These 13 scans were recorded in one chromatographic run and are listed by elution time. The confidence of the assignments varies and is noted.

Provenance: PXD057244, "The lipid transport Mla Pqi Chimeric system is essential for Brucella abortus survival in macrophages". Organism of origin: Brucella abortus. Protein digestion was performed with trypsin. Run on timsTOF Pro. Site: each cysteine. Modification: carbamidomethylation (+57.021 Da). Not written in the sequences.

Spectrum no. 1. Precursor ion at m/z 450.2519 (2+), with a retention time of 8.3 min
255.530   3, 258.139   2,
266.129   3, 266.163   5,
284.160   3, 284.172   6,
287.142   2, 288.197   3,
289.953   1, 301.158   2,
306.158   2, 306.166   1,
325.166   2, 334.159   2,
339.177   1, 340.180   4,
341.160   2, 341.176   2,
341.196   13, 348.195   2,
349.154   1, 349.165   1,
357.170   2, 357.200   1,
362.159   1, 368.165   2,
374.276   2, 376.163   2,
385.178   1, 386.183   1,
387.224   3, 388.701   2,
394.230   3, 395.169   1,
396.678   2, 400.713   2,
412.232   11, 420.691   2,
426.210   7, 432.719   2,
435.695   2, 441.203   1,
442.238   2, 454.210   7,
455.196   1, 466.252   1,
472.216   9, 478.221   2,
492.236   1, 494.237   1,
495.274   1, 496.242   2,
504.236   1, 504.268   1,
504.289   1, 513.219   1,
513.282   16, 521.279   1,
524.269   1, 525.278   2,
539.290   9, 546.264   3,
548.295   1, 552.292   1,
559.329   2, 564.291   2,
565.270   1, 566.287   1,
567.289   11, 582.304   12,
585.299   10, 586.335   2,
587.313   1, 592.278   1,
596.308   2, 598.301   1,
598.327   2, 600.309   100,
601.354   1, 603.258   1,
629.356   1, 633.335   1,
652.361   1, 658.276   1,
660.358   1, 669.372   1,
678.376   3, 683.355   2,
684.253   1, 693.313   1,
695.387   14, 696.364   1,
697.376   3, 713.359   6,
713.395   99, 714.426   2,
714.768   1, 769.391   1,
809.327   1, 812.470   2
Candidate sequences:
#1 SVISTAGHK [almost certain, 99%]
Protein: Glutamate dehydrogenase (BruAb1_0222, Q57FF3) | Protein positions: 265-273 | Taxon: Brucella abortus
Marked peaks:
ion	m/z
y_2-H2O	266.16
y_2	284.17
y_3	341.20
y_7-H2O++	348.20
y_7++	357.20
b_4	387.22
y_4	412.23
y_5-H2O	495.27
y_5	513.28
y_6-H2O	582.30
b_7-H2O	598.33
y_6	600.31
y_7-H2O	695.39
y_7-NH3	696.36
y_7	713.40
y_8	812.47

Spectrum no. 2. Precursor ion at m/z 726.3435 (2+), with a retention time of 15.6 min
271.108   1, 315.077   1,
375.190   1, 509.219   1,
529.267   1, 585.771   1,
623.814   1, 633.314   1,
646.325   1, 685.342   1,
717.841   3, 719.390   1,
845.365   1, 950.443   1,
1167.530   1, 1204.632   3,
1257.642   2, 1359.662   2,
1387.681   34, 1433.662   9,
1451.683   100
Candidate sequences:
#1 EM(ox)ILSDTEEGRR [about even, 60%]
Marked peaks:
ion	m/z
y_5	646.33
prec-NH3++	717.84
y_7-NH3	845.37
prec	1451.68

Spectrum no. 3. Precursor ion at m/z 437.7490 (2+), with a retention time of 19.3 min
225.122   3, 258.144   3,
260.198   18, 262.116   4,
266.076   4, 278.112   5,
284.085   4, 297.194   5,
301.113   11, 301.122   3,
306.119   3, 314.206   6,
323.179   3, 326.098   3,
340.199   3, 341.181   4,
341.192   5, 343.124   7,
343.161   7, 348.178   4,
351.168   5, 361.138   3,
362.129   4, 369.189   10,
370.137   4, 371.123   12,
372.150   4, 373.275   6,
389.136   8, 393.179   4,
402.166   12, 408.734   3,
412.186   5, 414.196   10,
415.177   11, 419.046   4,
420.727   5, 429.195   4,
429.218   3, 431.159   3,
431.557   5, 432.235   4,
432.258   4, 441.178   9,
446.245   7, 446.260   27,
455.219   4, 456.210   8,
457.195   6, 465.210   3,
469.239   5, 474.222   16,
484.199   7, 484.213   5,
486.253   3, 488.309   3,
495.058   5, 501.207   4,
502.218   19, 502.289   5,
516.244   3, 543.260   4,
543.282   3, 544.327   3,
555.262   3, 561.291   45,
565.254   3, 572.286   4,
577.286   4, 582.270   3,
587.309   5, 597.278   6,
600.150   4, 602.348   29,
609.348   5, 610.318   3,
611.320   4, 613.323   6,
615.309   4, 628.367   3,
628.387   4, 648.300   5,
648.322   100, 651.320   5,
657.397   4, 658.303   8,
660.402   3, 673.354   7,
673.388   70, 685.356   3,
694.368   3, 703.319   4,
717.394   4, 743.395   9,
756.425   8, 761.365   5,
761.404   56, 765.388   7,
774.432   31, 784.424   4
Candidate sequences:
#1 ILSDGELK [almost certain, 99%]
Protein: Large ribosomal subunit protein uL15 (rplO, Q57CS7) | Protein positions: 116-123 | Taxon: Brucella abortus
Marked peaks:
ion	m/z
y_2	260.20
b_3	314.21
y_4	446.26
b_5	486.25
y_5-H2O	543.28
y_5	561.29
b_6-H2O	597.28
b_6	615.31
y_6	648.32
y_7-H2O	743.40
y_7	761.40
Probable co-eluting peptide: TTANDILK (2+, m/z 438.25): y_4 488.31, y_5 602.35, y_6 673.39, y_7 774.43

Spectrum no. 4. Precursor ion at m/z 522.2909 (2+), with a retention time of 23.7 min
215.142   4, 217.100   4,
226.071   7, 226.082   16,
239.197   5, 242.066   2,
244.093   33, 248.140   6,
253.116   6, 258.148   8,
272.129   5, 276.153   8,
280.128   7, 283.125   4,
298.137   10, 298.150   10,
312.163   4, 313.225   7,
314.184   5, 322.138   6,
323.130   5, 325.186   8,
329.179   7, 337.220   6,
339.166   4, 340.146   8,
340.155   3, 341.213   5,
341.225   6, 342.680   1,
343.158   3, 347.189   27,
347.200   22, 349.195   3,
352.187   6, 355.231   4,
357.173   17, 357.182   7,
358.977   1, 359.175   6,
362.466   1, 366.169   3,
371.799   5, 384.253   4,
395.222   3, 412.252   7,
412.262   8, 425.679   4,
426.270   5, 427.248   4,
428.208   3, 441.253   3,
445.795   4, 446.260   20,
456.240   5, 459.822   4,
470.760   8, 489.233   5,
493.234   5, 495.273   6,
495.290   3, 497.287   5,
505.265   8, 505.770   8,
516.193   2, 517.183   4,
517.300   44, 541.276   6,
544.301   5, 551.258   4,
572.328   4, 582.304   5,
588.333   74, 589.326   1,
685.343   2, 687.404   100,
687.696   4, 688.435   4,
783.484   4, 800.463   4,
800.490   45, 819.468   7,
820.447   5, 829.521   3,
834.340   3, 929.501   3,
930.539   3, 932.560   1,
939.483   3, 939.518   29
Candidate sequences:
#1 NELVAAVAEK [almost certain, 99%]
Protein: DNA-binding protein HU (BruAb1_1111, Q57D32) | Protein positions: 4-13 | Taxon: Brucella abortus
Marked peaks:
ion	m/z
b_2-H2O	226.08
b_2	244.09
y_2-H2O	258.15
y_2	276.15
a_3	329.18
b_3-H2O	339.17
b_3-NH3	340.15
y_3	347.19
int. LVAA	355.23
b_3	357.17
y_4	446.26
b_4	456.24
y_5	517.30
y_6	588.33
y_7	687.40
y_8	800.49

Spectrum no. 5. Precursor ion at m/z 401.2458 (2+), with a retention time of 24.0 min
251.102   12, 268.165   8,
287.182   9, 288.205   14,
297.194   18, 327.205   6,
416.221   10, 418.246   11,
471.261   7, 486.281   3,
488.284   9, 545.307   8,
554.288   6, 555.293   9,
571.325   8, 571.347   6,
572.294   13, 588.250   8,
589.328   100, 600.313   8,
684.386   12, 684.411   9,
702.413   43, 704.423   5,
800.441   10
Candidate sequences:
#1 VLTAELR [almost certain, 99%]
Protein: Invasion protein B homolog BruAb1_0366 (BruAb1_0366, Q57F20) | Protein positions: 68-74 | Taxon: Brucella abortus
Marked peaks:
ion	m/z
y_2	288.21
y_4-NH3	471.26
y_4	488.28
y_5-H2O	571.33
y_5-NH3	572.29
y_5	589.33
y_6-H2O	684.41
y_6	702.41

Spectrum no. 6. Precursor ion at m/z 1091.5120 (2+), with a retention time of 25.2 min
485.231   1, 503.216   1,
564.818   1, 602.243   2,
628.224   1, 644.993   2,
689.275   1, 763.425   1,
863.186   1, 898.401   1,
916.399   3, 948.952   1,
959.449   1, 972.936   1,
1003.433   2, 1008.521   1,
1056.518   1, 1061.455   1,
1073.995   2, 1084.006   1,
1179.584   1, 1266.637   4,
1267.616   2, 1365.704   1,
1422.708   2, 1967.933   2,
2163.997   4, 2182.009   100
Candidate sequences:
#1 SQADEASAGVSGNSGTISSLESK [highly likely, 90%]
Protein: Phage-related protein (BruAb1_1862, Q57B10) | Protein positions: 234-256 | Taxon: Brucella abortus
Marked peaks:
ion	m/z
b_6	602.24
b_7	689.28
y_7	763.43
b_10-H2O	898.40
b_10	916.40
b_11	1003.43
y_10	1008.52
y_12	1179.58
y_15	1422.71
prec	2182.01

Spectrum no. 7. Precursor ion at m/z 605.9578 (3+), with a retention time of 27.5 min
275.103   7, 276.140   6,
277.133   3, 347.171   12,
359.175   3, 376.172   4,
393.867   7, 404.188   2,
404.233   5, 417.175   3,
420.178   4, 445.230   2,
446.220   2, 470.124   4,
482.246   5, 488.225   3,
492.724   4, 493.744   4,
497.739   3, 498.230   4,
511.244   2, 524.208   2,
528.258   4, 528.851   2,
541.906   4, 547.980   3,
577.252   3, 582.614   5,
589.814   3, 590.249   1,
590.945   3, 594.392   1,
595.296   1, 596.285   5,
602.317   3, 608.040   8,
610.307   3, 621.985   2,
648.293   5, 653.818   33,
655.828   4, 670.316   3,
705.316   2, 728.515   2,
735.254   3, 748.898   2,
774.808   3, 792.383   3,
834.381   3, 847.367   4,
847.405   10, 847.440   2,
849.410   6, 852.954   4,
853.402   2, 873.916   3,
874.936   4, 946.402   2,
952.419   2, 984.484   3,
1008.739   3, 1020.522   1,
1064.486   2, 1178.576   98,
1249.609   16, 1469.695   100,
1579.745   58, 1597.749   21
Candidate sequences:
#1 AFQYGAPPHGGMAAGIDR [highly likely, 90%]
Protein: Aspartate--tRNA(Asp/Asn) ligase (aspS, Q57DZ8) | Protein positions: 526-543 | Taxon: Brucella abortus
Marked peaks:
ion	m/z
b_3	347.17
int. PPHGGM	577.25
y_14++	653.82
y_9	847.41
y_11-NH3	1064.49
y_12	1178.58
y_13	1249.61
y_15	1469.70
y_16-H2O	1579.75
y_16	1597.75

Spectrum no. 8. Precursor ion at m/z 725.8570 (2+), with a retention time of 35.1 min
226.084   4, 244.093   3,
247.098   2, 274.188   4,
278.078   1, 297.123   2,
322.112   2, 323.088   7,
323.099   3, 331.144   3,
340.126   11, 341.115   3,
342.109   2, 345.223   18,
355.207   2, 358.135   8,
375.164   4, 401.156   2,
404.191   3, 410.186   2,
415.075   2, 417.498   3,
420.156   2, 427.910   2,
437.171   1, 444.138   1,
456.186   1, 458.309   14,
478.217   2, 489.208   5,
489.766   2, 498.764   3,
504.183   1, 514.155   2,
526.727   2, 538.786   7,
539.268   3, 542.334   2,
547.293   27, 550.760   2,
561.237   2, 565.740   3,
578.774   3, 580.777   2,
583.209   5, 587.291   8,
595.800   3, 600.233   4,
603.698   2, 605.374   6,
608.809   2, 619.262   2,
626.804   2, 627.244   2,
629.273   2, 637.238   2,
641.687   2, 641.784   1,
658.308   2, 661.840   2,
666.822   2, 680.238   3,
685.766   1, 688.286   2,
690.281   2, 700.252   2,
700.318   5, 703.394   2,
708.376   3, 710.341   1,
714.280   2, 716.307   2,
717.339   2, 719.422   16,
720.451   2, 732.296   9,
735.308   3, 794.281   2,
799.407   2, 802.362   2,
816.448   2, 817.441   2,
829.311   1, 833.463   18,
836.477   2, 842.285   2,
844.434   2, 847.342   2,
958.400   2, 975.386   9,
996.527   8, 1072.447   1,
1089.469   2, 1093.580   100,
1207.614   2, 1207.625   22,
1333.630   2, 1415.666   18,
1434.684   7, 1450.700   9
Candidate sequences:
#1 ENNPYNNFIAVR [almost certain, 99%]
Protein: Lipoprotein (BruAb2_0273, Q579H7) | Protein positions: 229-240 | Taxon: Brucella abortus
Marked peaks:
ion	m/z
b_2-H2O	226.08
b_2	244.09
y_2	274.19
b_3-H2O	340.13
y_3	345.22
b_3	358.14
int. NPY	375.16
y_4	458.31
int. NNPY	489.21
y_8++	498.76
y_9-NH3++	538.79
y_9++	547.29
y_10-NH3++	595.80
y_5	605.37
b_6-H2O	714.28
prec-NH3++	717.34
y_6	719.42
b_6	732.30
b_7-NH3	829.31
y_7	833.46
b_8-H2O	975.39
y_8	996.53
b_9-NH3	1089.47
y_9	1093.58
y_10	1207.63
prec	1450.70

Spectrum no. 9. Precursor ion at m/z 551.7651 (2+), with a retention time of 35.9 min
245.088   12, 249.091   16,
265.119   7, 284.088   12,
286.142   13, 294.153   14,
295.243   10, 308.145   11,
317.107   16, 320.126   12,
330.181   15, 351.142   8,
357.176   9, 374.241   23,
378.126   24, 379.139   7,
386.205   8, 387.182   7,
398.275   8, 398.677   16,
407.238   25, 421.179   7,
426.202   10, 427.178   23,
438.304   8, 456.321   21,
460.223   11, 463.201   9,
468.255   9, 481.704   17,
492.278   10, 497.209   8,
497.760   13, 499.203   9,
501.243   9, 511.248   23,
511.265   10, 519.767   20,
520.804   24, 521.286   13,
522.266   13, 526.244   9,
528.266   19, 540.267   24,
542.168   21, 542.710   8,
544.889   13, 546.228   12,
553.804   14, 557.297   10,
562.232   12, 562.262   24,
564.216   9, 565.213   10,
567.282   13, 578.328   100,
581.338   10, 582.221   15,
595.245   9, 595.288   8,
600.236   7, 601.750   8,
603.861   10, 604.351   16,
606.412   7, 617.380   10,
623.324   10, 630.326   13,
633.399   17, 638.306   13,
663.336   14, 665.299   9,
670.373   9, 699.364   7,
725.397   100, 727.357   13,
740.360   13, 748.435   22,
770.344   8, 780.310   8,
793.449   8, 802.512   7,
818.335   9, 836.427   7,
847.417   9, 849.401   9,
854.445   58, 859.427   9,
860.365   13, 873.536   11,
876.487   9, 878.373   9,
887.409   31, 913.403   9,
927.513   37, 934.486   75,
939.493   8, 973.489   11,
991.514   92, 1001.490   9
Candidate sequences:
#1 TM(ox)EFGFNLK [almost certain, 99%]
Protein: Choloylglycine hydrolase family protein (BruAb1_1463, Q57C43) | Protein positions: 54-62 | Taxon: Brucella abortus
Marked peaks:
ion	m/z
b_2	249.09
y_3	374.24
b_3	378.13
y_8++	501.24
prec-CH4SO++	519.77
b_5-H2O	564.22
y_5	578.33
b_5	582.22
b_6-CH4SO	665.30
y_6	725.40
y_7-H2O	836.43
y_7	854.45
y_8	1001.49

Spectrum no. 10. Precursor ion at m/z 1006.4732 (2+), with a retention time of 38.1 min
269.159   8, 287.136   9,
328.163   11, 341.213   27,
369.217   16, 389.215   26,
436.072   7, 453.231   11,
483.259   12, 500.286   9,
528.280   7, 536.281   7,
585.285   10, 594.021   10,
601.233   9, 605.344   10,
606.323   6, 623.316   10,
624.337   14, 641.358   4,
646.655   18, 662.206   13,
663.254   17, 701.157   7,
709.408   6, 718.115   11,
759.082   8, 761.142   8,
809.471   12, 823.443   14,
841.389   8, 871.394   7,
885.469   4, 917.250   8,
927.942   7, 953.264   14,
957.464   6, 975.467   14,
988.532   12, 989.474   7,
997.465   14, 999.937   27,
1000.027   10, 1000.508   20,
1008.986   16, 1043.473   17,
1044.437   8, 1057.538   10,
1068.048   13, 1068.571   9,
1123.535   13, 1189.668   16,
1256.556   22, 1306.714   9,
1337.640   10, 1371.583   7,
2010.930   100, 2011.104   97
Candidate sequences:
#1 SAGAQLLDDVSNM(ox)ASFGQGK [highly likely, 90%]
Protein: Lipoprotein (BruAb2_0198, Q579P2) | Protein positions: 33-52 | Taxon: Brucella abortus
Marked peaks:
ion	m/z
b_4	287.14
y_4	389.22
a_6	500.29
b_6	528.28
y_5	536.28
y_6	623.32
b_7-NH3	624.34
b_7	641.36
y_8	841.39
prec-H2O++	997.47
y_11-H2O	1123.54
y_12	1256.56
y_13	1371.58

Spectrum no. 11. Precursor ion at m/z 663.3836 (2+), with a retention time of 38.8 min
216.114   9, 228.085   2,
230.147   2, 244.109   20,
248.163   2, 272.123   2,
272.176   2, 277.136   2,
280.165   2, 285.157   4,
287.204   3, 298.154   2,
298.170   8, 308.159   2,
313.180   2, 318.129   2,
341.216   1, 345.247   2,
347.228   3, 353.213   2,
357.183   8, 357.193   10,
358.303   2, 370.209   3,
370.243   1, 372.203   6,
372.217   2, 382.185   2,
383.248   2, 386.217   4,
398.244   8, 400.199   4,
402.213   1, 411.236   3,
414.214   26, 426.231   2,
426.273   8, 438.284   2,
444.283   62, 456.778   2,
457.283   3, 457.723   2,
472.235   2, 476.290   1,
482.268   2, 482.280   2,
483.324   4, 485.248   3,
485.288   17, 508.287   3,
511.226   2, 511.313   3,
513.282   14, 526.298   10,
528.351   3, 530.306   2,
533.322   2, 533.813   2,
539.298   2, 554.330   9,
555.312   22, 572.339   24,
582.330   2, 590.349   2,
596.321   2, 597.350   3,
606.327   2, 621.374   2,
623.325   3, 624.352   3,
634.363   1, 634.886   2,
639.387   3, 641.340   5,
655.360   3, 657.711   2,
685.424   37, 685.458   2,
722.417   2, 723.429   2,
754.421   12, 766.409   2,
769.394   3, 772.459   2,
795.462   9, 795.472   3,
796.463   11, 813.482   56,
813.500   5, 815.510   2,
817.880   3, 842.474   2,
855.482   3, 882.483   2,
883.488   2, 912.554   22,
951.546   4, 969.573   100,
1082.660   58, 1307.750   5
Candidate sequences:
#1 GWIGVQIQPVTK [almost certain, 99%]
Protein: Probable periplasmic serine endoprotease DegP-like (htrA, P0C114) | Protein positions: 310-321 | Taxon: Brucella abortus
Marked peaks:
ion	m/z
a_2	216.11
y_2-H2O	230.15
b_2	244.11
y_2	248.16
int. GVQ	285.16
int. VQI	341.22
y_3	347.23
b_3	357.19
int. QIQ	370.21
a_4	386.22
y_7-H2O++	398.24
b_4	414.21
y_4-H2O	426.27
y_4	444.28
y_8++	456.78
y_9-H2O++	476.29
y_9++	485.29
b_5	513.28
y_10-NH3++	533.32
y_5-H2O	554.33
y_5-NH3	555.31
y_5	572.34
b_6-H2O	623.33
b_6	641.34
y_6	685.42
b_7	754.42
y_7-H2O	795.47
y_7-NH3	796.46
y_7	813.48
b_8	882.48
b_8 13C	883.49
y_8	912.55
y_9	969.57
y_10	1082.66

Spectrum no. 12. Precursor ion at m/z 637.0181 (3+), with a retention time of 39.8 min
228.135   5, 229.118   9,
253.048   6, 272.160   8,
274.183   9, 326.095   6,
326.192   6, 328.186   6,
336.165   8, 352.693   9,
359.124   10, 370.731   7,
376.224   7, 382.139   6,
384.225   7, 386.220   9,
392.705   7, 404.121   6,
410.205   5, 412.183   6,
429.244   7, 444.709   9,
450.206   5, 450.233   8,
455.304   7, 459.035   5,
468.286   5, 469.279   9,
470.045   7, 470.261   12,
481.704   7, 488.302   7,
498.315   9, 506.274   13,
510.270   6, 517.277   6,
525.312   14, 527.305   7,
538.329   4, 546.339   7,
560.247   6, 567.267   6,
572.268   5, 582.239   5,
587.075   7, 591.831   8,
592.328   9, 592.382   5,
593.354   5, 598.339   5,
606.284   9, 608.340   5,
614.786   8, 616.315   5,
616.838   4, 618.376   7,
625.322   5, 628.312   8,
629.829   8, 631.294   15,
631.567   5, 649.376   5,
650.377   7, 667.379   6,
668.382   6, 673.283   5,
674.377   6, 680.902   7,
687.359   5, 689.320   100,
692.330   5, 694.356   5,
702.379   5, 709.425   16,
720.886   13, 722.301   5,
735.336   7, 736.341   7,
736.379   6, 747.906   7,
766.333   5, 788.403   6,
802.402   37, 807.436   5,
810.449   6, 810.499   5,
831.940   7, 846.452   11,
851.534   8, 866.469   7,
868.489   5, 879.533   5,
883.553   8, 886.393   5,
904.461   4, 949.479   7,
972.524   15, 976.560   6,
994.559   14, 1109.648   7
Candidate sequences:
#1 DLVAAKEPLGILGDNEVR [almost certain, 99%]
Protein: Uncharacterized protein (BruAb1_1798, Q57B70) | Protein positions: 249-266 | Taxon: Brucella abortus
Marked peaks:
ion	m/z
b_2	229.12
y_2	274.18
b_3	328.19
y_6-H2O++	336.17
y_7-H2O++	392.71
b_9++	469.28
b_5	470.26
y_4	517.28
y_11++	591.83
y_11++ 13C	592.33
y_6	689.32
y_7	802.40
b_8-NH3	807.44
y_9	972.52
b_10-H2O	976.56
b_10	994.56

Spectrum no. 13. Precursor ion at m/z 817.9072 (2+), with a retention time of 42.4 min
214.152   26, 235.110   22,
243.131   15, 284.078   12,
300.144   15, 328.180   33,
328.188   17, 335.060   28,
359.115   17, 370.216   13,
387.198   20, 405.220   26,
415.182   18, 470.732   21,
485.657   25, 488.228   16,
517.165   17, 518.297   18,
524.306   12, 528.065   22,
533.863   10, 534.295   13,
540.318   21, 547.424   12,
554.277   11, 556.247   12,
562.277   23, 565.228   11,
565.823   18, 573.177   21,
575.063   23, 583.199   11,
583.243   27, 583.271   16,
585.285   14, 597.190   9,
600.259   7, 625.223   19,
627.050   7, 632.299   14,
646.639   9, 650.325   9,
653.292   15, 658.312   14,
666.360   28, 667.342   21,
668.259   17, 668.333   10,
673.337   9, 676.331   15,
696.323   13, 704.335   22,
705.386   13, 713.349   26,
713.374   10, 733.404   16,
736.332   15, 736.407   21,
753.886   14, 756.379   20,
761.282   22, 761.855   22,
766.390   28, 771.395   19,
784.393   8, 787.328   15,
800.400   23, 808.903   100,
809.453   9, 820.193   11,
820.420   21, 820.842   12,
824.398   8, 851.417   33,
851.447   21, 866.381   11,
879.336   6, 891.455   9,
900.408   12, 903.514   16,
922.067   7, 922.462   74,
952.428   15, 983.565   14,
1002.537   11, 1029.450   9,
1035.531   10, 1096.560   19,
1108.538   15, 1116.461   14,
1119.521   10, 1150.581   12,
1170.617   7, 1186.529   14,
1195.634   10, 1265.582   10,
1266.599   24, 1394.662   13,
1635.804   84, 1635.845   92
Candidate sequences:
#1 QLGADDIADAFIETR [almost certain, 99%]
Protein: Acyl-CoA dehydrogenase family protein (BruAb2_0626, Q577Z7) | Protein positions: 508-522 | Taxon: Brucella abortus
Marked peaks:
ion	m/z
a_2	214.15
y_3-H2O	387.20
int. ADDI	415.18
y_4	518.30
b_6-NH3	583.24
b_6	600.26
b_7-NH3	696.32
b_7	713.35
y_6	736.41
y_14++	753.89
b_8	784.39
prec-H2O++	808.90
y_7	851.42
y_8	922.46
b_10-H2O	952.43
y_9	1035.53
y_10	1150.58
y_11	1265.58